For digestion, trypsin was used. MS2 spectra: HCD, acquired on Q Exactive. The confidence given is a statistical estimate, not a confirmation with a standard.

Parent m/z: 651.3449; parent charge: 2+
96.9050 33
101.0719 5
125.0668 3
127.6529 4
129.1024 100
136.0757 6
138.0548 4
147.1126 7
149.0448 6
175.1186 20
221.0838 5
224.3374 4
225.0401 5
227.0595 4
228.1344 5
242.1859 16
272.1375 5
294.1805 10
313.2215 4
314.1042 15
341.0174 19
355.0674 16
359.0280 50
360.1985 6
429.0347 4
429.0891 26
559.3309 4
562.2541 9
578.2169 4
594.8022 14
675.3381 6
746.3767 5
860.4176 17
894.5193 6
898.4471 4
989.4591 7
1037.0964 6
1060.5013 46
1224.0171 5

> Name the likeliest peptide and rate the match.
IKAENALSDANR (near certain)

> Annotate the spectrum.
ion	m/z
y10	1060.5013
y1	175.1186
y8	860.4176
b2	242.1859
y11(2+)	594.8022
y5	562.2541
y9	989.4591
y6	675.3381
y3	360.1985
y7	746.3767
y2-NH3	272.1375
b3	313.2215

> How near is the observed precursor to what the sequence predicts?
m/z calculated: 651.3440. Resulting error: +1.3 ppm.

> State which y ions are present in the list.
y1, y3, y5, y6, y7, y8, y9, y10 and y11.